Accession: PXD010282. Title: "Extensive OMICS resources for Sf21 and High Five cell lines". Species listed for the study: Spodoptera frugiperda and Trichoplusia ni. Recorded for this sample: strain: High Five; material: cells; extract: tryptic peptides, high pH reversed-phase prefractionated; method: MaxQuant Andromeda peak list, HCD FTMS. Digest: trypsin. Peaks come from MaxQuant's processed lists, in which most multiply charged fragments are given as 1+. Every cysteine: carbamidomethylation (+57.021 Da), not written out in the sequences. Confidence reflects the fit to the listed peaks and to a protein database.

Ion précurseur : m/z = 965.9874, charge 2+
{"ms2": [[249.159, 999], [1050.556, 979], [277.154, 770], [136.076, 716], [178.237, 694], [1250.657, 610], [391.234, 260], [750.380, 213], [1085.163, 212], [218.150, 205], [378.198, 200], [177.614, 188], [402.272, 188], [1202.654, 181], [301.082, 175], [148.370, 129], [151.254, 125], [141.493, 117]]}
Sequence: YLTSSETVDTTSIMAIAK (90%)
Chemical formula: C83H139N19O31S | Matched intensity: 67% | Cleavages seen: 6 of 17 | Precursor neutral mass: 1929.960 Da
Peak assignments: 218.150: y2, 402.272: y4, 1050.556: y10, 1250.657: y12, 277.154: b2, 378.198: b3, 249.159: a2, 136.076: Imm-Y